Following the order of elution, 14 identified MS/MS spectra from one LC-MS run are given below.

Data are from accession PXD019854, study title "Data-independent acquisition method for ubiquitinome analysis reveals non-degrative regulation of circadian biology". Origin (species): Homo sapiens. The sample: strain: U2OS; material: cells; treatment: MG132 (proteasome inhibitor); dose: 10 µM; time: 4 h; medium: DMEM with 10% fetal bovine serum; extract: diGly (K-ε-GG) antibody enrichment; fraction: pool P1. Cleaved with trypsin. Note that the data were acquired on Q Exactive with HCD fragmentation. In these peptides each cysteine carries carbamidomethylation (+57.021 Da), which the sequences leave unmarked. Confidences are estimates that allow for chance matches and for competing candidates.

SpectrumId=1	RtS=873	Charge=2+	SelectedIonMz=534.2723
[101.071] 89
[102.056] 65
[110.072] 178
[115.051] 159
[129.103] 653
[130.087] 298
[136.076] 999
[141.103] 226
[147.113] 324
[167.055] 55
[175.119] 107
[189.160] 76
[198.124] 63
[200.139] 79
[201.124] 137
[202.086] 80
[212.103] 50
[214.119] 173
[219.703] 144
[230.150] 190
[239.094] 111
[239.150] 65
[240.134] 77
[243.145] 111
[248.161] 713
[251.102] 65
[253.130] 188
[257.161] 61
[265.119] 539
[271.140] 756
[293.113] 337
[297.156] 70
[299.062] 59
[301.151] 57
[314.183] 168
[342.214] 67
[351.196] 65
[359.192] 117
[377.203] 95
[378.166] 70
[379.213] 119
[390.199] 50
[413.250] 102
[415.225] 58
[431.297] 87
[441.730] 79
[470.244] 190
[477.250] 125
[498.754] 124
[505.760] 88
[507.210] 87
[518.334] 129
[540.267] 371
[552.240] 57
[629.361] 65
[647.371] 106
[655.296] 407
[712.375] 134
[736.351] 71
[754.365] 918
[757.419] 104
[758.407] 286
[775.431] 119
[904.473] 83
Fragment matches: 102.056 = immonium E, 129.103 = y1-H2O+, 130.087 = y1-NH3+, 136.076 = immonium Y, 147.113 = y1+, 230.150 = y2-H2O+, 248.161 = y2+, 265.119 = int YE-CO, 293.113 = int YE, 297.156 = b2-NH3+, 314.183 = b2+, 342.214 = int K[+114.0429]V, 359.192 = y3-H2O+, 377.203 = y3+, 378.166 = int VDY, 413.250 = b3+, 498.754 = y7++, 507.210 = int VDYE, 540.267 = y4+, 655.296 = y5+, 736.351 = y6-H2O+, 754.365 = y6+
Proposed sequence: AK[+114.0429]VDYETK (99%)
Share of listed intensity explained: 57%; Cleavages seen: 7 of 7

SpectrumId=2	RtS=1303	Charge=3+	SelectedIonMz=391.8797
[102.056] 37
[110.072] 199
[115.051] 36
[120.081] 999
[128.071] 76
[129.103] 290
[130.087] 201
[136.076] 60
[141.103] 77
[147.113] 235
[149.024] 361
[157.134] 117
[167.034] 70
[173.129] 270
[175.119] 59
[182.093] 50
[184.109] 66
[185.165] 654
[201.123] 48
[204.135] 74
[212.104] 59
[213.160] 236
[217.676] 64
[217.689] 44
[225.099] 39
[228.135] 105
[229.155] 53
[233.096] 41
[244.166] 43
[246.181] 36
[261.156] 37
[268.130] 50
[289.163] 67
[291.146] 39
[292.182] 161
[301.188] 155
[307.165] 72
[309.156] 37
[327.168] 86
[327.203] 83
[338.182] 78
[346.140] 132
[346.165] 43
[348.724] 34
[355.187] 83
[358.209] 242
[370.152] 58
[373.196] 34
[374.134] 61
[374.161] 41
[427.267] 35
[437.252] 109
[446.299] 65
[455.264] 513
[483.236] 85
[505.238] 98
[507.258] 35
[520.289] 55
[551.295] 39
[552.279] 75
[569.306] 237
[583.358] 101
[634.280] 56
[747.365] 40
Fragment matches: 102.056 = immonium E, 157.134 = a2+, 175.119 = y1+, 289.163 = y2+, 427.267 = b3+, 505.238 = y4+, 634.280 = y5+, 747.365 = y6+
Proposed sequence: ALK[+114.0429]LESENR (90%)
Share of listed intensity explained: 7%; Cleavages seen: 5 of 8

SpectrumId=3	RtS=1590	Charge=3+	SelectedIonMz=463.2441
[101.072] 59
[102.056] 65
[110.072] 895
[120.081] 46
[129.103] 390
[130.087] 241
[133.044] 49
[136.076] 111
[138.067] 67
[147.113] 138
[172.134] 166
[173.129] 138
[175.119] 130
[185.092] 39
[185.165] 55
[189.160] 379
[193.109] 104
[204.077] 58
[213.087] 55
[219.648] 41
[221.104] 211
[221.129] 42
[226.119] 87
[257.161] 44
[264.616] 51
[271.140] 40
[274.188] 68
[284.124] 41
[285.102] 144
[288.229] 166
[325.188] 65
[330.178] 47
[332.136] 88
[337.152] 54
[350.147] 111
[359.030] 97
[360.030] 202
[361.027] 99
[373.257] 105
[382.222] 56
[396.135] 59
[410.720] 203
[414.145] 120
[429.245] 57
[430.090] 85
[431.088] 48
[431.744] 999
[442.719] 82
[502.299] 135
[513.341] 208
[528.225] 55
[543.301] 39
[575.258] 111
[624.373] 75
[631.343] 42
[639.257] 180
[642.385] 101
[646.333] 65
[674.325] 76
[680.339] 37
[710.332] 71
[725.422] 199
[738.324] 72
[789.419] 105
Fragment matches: 102.056 = immonium E, 175.119 = y1+, 257.161 = y2-NH3+, 274.188 = y2+, 330.178 = b2+, 373.257 = y3+, 429.245 = b3+, 502.299 = y4+, 631.343 = y5+
Proposed sequence: SK[+114.0429]VVNDEEVVR (90%)
Share of listed intensity explained: 8%; Cleavages seen: 7 of 10

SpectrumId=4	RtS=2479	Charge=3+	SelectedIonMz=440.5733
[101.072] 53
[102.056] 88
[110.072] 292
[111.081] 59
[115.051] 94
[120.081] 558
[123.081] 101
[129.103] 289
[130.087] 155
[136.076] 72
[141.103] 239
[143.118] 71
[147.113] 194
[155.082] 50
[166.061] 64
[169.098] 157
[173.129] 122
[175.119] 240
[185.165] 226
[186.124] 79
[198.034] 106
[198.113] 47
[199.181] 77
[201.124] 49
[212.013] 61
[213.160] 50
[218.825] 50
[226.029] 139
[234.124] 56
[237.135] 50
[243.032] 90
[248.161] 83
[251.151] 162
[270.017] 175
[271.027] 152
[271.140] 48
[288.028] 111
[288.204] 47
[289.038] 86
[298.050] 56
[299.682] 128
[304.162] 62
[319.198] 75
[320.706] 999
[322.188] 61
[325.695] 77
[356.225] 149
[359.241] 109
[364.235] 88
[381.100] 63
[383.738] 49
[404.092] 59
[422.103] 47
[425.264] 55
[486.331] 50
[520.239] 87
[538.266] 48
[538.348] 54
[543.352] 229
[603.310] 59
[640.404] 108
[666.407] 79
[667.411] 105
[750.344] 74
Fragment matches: 102.056 = immonium E, 175.119 = y1+, 288.204 = y2+, 359.241 = y3+, 603.310 = y5+, 750.344 = y6+
Proposed sequence: TK[+114.0429]LIM[+15.9949]DEALR (90%)
Share of listed intensity explained: 8%; Cleavages seen: 5 of 9

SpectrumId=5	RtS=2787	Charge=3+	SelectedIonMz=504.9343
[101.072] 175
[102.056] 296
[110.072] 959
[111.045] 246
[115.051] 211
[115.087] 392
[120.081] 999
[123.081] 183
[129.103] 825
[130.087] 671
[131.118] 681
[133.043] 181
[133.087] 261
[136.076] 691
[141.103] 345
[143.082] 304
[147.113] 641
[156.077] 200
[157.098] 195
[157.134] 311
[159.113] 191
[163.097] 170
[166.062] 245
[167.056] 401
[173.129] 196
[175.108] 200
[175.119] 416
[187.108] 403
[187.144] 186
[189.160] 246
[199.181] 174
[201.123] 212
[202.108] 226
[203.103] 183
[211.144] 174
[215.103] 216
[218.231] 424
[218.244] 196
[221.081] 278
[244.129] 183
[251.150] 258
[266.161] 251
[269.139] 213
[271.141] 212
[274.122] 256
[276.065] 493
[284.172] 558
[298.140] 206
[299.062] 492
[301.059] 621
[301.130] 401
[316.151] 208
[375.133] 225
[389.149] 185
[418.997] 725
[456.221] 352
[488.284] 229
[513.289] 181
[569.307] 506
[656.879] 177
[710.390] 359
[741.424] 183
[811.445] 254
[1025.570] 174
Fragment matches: 110.072 = immonium H, 129.103 = y1-H2O+, 130.087 = y1-NH3+, 133.043 = immonium C(cam), 147.113 = y1+, 266.161 = y2-H2O+, 274.122 = b2+, 284.172 = y2+, 298.140 = int DVT-H2O, 316.151 = int DVT, 375.133 = int CDV, 389.149 = b3+, 456.221 = y4+, 513.289 = y8++, 569.307 = y5+, 811.445 = y6+, 1025.570 = y8+
Proposed sequence: LCDVTLK[+114.0429]IGDHK (99%)
Share of listed intensity explained: 31%; Cleavages seen: 8 of 11

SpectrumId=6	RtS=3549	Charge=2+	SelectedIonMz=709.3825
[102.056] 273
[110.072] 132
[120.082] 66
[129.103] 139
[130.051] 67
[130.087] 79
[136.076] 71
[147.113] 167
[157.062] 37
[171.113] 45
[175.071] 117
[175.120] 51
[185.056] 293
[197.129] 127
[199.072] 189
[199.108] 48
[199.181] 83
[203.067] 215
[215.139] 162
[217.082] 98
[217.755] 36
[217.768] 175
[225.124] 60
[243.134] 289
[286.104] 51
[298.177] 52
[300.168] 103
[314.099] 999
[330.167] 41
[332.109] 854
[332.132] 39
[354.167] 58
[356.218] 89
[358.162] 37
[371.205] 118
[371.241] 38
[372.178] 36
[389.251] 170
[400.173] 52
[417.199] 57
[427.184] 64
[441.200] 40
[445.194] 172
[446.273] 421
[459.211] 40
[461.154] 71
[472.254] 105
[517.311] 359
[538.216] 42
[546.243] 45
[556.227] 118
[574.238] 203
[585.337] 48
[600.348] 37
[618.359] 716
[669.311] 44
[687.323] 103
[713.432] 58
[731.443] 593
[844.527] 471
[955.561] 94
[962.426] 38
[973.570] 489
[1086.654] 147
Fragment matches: 102.056 = immonium E, 129.103 = y1-H2O+, 130.087 = y1-NH3+, 147.113 = y1+, 175.071 = a2+, 185.056 = b2-H2O+, 197.129 = int LT-H2O, 199.072 = int SE-H2O, 203.067 = b2+, 215.139 = int LT, 217.082 = int SE, 225.124 = int EI-H2O, 243.134 = int EI, 300.168 = int GK[+114.0429], 314.099 = b3-H2O+, 330.167 = int SEI, 332.109 = b3+, 354.167 = int EIE-H2O, 356.218 = int IEL, 371.205 = int AGK[+114.0429], 371.241 = y2-H2O+, 372.178 = int EIE, 389.251 = y2+, 417.199 = a4+, 427.184 = b4-H2O+, 445.194 = b4+, 446.273 = y3+, 459.211 = int SEIE, 472.254 = int TAGK[+114.0429], 517.311 = y4+, 546.243 = a5+, 556.227 = b5-H2O+, 574.238 = b5+, 600.348 = y5-H2O+, 618.359 = y5+, 669.311 = b6-H2O+, 687.323 = b6+, 713.432 = y6-H2O+, 731.443 = y6+, 844.527 = y7+, 955.561 = y8-H2O+, 973.570 = y8+, 1086.654 = y9+
Proposed sequence: DSEIELLTAGK[+114.0429]K (99%)
Share of listed intensity explained: 88%; Cleavages seen: 10 of 11

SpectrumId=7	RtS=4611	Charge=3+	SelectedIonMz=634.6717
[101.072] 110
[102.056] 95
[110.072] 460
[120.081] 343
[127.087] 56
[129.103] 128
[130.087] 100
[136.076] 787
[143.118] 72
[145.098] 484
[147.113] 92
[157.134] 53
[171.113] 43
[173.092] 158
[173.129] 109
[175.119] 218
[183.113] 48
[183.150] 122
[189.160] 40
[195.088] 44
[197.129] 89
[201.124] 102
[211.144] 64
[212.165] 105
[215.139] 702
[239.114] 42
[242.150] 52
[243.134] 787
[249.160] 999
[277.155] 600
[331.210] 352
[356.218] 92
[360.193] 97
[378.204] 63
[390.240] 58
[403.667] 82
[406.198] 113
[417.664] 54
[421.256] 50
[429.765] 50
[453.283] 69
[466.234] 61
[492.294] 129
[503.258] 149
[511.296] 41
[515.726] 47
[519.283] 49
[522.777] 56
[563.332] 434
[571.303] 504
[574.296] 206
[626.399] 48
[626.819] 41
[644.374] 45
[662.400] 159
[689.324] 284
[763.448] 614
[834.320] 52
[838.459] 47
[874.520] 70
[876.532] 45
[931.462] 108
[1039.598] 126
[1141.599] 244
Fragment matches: 102.056 = immonium E, 136.076 = immonium Y, 175.119 = y1+, 215.139 = a2+, 243.134 = b2+, 331.210 = y3+, 356.218 = b3+, 390.240 = int IYL, 406.198 = int EIY, 453.283 = int PLK[+114.0429], 466.234 = y8++, 503.258 = y5+, 519.283 = b4+, 522.777 = y9++, 571.303 = y10++, 574.296 = y6+, 626.819 = y11-H2O++, 689.324 = y7+, 931.462 = y8+, 1141.599 = y10+
Proposed sequence: LEIYLEPLK[+114.0429]DAGDGVR (99%)
Share of listed intensity explained: 42%; Cleavages seen: 11 of 15

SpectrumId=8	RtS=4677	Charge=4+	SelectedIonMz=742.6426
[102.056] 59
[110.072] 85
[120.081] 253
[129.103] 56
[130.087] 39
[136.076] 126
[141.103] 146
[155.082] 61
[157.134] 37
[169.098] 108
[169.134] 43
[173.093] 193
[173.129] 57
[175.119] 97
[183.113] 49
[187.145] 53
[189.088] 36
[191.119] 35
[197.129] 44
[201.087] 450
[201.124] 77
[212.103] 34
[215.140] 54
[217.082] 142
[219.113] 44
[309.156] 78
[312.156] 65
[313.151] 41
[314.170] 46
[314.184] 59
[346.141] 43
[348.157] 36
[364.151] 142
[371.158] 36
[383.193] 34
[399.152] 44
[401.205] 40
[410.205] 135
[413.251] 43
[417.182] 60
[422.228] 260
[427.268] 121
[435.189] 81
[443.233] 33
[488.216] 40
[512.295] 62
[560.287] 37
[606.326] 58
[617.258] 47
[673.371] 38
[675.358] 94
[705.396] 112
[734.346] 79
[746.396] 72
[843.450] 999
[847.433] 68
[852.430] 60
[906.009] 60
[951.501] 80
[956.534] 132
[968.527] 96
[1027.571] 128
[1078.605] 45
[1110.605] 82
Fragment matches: 102.056 = immonium E, 110.072 = immonium H, 120.081 = immonium F, 136.076 = immonium Y, 141.103 = int AP-CO, 169.098 = int AP, 169.134 = int PV-CO, 173.093 = a2+, 173.129 = int IS-CO, 175.119 = y1+, 183.113 = int IS-H2O, 189.088 = int SE-CO, 191.119 = int FA-CO, 197.129 = int PV, 201.087 = b2+, 201.124 = int IS, 212.103 = int PN, 217.082 = int SE, 219.113 = int FA, 309.156 = int PPN, 313.151 = int PNT, 314.170 = b3+, 314.184 = int K[+114.0429]A, 346.141 = int SEF-H2O, 348.157 = int EFA, 364.151 = int SEF, 383.193 = b4-H2O+, 401.205 = b4+, 410.205 = int PPNT, 413.251 = int VK[+114.0429]A, 422.228 = y7++, 427.268 = int K[+114.0429]AI, 435.189 = int SEFA, 443.233 = int PVVM[+15.9949], 512.295 = y4+, 560.287 = int M[+15.9949]VK[+114.0429]A, 606.326 = int PPNTPV, 675.358 = y5+, 746.396 = y6+, 843.450 = y7+, 906.009 = y15++, 956.534 = y8+, 1027.571 = y9+, 1078.605 = y19-CH4SO++, 1110.605 = y19++
Proposed sequence: AEISEFAPPNTPVVM[+15.9949]VK[+114.0429]AIPAYSHLR (90%)
Share of listed intensity explained: 82%; Cleavages seen: 12 of 25

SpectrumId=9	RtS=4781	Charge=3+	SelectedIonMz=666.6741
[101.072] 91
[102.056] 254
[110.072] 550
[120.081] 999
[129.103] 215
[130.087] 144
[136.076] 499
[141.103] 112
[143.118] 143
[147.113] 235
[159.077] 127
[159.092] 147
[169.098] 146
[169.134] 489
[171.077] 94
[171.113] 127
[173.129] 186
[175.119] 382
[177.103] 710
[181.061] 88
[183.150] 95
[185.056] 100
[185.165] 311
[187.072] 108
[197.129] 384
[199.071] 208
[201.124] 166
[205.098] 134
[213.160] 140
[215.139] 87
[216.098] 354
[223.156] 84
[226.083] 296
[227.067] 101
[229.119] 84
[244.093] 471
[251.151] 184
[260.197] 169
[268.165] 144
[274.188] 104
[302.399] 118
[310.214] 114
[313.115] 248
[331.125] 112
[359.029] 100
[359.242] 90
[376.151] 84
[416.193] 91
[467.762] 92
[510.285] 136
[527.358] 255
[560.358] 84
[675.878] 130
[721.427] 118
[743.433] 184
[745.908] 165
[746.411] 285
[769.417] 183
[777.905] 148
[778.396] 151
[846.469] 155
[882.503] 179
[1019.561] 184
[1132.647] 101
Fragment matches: 102.056 = immonium E, 110.072 = immonium H, 120.081 = immonium F, 175.119 = y1+, 216.098 = a2+, 226.083 = b2-H2O+, 227.067 = b2-NH3+, 244.093 = b2+, 313.115 = b3-H2O+, 331.125 = b3+, 359.242 = y3+, 510.285 = y8++, 675.878 = y11++, 745.908 = y13-CH4SO++, 746.411 = y13-CH4SO++ M+1, 769.417 = y6+, 777.905 = y13++, 882.503 = y7+, 1019.561 = y8+, 1132.647 = y9+
Proposed sequence: NESLGM[+15.9949]AFLHLCHLALR (99%)
Share of listed intensity explained: 41%; Cleavages seen: 10 of 16

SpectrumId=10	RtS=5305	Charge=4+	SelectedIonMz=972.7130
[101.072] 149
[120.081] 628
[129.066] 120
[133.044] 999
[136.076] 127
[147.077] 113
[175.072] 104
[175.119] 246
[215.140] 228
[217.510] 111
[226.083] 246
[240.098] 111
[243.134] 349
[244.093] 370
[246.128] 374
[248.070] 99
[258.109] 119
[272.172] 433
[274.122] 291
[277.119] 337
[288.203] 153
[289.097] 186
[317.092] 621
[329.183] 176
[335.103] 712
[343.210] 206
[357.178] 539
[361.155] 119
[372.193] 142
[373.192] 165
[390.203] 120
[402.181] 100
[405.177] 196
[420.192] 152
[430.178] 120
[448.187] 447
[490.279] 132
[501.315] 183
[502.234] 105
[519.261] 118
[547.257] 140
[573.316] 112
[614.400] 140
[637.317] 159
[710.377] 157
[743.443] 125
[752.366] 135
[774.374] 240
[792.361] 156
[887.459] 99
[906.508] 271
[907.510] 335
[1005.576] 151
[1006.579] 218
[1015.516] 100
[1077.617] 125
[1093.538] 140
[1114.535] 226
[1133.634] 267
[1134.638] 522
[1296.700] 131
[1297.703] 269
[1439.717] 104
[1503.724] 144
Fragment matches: 101.072 = immonium Q, 120.081 = immonium F, 133.044 = immonium C(cam), 147.077 = a2+, 175.072 = b2+, 175.119 = y1+, 272.172 = y2+, 289.097 = int GCA, 317.092 = b3-H2O+, 335.103 = b3+, 343.210 = y3+, 361.155 = int SCL, 373.192 = int CLV, 402.181 = int CLQ, 420.192 = a4+, 430.178 = b4-H2O+, 448.187 = b4+, 490.279 = y4+, 519.261 = a5+, 547.257 = b5+, 573.316 = y5-CH4SO+, 637.317 = y5+, 710.377 = y6-CH4SO+, 752.366 = y12++, 774.374 = y6+, 887.459 = y7+, 1015.516 = y8+, 1114.535 = y30+++, 1439.717 = y12-CH4SO+, 1503.724 = y12+
Proposed sequence: SSCLVGCAITQDHSDSLVQAAAISCLQQLHM[+15.9949]FAPR (90%)
Share of listed intensity explained: 50%; Cleavages seen: 13 of 34
Likely also present: ELFEQYGAVYEINVLR, 2+, precursor 972.00. Ions: 243.134 = b2+, 288.203 = y2+, 390.203 = b3+, 501.315 = y4+, 614.400 = y5+, 743.443 = y6+, 906.508 = y7+, 1005.576 = y8+, 1133.634 = y10+, 1296.700 = y11+

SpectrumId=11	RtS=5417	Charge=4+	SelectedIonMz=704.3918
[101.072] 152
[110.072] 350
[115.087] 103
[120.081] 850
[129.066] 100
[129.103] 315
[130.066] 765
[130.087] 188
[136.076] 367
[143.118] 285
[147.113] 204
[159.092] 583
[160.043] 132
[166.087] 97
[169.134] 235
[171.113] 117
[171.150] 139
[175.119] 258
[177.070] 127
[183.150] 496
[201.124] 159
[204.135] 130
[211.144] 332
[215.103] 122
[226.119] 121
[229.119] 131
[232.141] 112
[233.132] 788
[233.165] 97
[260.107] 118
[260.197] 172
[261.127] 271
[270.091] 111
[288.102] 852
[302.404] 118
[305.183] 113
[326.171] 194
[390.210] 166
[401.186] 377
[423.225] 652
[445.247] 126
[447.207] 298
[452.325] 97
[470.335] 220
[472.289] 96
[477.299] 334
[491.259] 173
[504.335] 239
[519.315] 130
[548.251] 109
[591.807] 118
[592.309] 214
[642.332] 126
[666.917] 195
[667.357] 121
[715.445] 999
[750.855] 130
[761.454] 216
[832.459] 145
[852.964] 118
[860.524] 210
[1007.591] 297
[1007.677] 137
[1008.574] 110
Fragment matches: 101.072 = immonium Q, 129.103 = y1-H2O+, 130.087 = y1-NH3+, 147.113 = y1+, 159.092 = immonium W, 233.132 = a2+, 260.197 = y2+, 261.127 = b2+, 326.171 = int DPL, 423.225 = int DPLP, 447.207 = b3+, 452.325 = y4-H2O+, 470.335 = y4+, 477.299 = y13+++, 504.335 = y9++, 666.917 = y12++, 715.445 = y13++
Proposed sequence: M[+15.9949]IWWANK[+114.0429]DPLPPLDPQAIKPILK (90%)
Share of listed intensity explained: 37%; Cleavages seen: 8 of 22

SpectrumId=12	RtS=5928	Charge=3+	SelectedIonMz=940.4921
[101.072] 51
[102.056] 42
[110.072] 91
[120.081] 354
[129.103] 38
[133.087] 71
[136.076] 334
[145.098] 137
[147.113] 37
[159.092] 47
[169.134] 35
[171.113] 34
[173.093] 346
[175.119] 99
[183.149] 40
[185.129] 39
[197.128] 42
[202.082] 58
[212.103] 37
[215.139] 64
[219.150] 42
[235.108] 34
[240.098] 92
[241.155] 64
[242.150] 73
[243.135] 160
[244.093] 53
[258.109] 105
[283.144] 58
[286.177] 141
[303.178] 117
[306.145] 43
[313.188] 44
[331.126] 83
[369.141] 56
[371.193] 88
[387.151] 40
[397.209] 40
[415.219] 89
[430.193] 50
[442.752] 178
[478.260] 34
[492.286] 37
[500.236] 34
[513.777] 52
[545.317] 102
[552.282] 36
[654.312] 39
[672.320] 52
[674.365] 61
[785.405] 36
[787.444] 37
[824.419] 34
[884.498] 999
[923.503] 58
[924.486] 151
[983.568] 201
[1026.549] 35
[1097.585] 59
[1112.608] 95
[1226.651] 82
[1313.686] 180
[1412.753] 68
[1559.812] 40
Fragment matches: 101.072 = immonium Q, 102.056 = immonium E, 120.081 = immonium F, 136.076 = immonium Y, 145.098 = a2+, 169.134 = int VP-CO, 171.113 = int LG, 173.093 = b2+, 175.119 = y1+, 185.129 = int AL, 197.128 = int VP, 202.082 = int SN, 215.139 = int LE-CO, 235.108 = int AY, 240.098 = int EQ-H2O, 242.150 = int GLA, 243.135 = int LE, 244.093 = int NE, 258.109 = int EQ, 286.177 = b3+, 303.178 = y3+, 306.145 = int AAY, 313.188 = int GLAA, 331.126 = int SNE, 369.141 = int EQE-H2O, 371.193 = int LEQ, 387.151 = int EQE, 397.209 = b4-H2O+, 415.219 = b4+, 430.193 = int VSNE, 442.752 = y7++, 492.286 = y8++, 500.236 = int LEQE, 545.317 = y4+, 654.312 = b6-H2O+, 672.320 = b6+, 674.365 = y5+, 785.405 = b7+, 787.444 = y6+, 824.419 = b8-H2O+, 884.498 = y7+, 983.568 = y8+, 1026.549 = b10+, 1097.585 = b11+, 1112.608 = y9+, 1226.651 = y10+, 1313.686 = y11+, 1412.753 = y12+, 1559.812 = y13+
Proposed sequence: TALEQELGLAAYFVSNEVPLEK[+114.0429]GAR (99%)
Share of listed intensity explained: 86%; Cleavages seen: 19 of 24

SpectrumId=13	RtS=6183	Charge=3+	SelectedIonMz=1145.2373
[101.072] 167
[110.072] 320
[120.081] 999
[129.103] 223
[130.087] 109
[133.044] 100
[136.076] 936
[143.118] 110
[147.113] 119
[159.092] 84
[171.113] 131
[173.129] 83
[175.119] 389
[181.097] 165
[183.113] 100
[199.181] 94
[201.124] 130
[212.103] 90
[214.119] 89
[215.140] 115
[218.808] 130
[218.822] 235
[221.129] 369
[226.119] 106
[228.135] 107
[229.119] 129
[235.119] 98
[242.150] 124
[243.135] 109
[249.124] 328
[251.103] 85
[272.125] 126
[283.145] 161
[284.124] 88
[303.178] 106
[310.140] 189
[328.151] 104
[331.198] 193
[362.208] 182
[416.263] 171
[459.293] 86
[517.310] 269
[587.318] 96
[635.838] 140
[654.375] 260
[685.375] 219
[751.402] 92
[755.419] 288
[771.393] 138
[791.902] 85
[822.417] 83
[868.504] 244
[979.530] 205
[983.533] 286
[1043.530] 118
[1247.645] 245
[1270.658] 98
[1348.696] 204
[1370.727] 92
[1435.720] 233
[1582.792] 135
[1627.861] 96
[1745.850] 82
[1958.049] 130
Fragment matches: 101.072 = immonium Q, 110.072 = immonium H, 120.081 = immonium F, 136.076 = immonium Y, 175.119 = y1+, 201.124 = int DL-CO, 214.119 = int NV, 215.140 = int LT, 221.129 = a2+, 228.135 = int LN, 229.119 = int DL, 242.150 = int LQ, 249.124 = b2+, 272.125 = int VDG, 303.178 = y2+, 362.208 = b3+, 416.263 = y3+, 517.310 = y4+, 635.838 = b11++, 654.375 = y5+, 685.375 = b12++, 755.419 = y6+, 771.393 = b14++, 791.902 = y13++, 868.504 = y7+, 983.533 = y8+, 1043.530 = b9+, 1247.645 = y10+, 1270.658 = b11+, 1348.696 = y11+, 1435.720 = y12+, 1582.792 = y13+, 1745.850 = y14+
Proposed sequence: TFLAM[+15.9949]LNHVLNVDGFYFSTTYDLTHTLQR (99%)
Share of listed intensity explained: 67%; Cleavages seen: 19 of 28

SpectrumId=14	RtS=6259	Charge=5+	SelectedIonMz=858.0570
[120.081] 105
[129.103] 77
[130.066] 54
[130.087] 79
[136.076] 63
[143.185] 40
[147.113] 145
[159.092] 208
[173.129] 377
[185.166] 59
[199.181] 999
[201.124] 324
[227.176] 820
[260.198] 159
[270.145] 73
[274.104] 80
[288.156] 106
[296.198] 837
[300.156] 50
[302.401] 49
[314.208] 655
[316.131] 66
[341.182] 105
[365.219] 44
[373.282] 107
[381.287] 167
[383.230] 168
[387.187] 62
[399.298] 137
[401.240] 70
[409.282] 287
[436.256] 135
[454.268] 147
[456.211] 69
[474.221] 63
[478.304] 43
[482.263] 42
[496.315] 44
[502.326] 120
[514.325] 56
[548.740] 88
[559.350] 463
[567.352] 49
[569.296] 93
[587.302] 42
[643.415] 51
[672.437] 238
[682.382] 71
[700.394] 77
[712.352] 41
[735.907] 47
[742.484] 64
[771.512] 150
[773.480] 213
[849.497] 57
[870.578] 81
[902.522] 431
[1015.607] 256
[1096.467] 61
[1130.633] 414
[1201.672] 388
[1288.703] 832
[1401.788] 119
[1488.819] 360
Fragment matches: 129.103 = y1-H2O+, 130.087 = y1-NH3+, 136.076 = immonium Y, 147.113 = y1+, 260.198 = y2+, 270.145 = int SIS-H2O, 274.104 = int SAD, 288.156 = int SIS, 296.198 = int ILS-H2O, 300.156 = int ADI, 314.208 = int ILS, 373.282 = y3+, 383.230 = int VSVP, 387.187 = int ISAD, 401.240 = int LSIS, 502.326 = y4+, 559.350 = y5+, 672.437 = y6+, 735.907 = y14-H2O++, 773.480 = y7+, 902.522 = y8+, 1015.607 = y9+, 1130.633 = y10+, 1201.672 = y11+, 1288.703 = y12+, 1401.788 = y13+, 1488.819 = y14+
Proposed sequence: NIK[+114.0429]ALRTDYNASVSVPDSSGPERILSISADIETIGEILK (90%)
Share of listed intensity explained: 55%; Cleavages seen: 14 of 38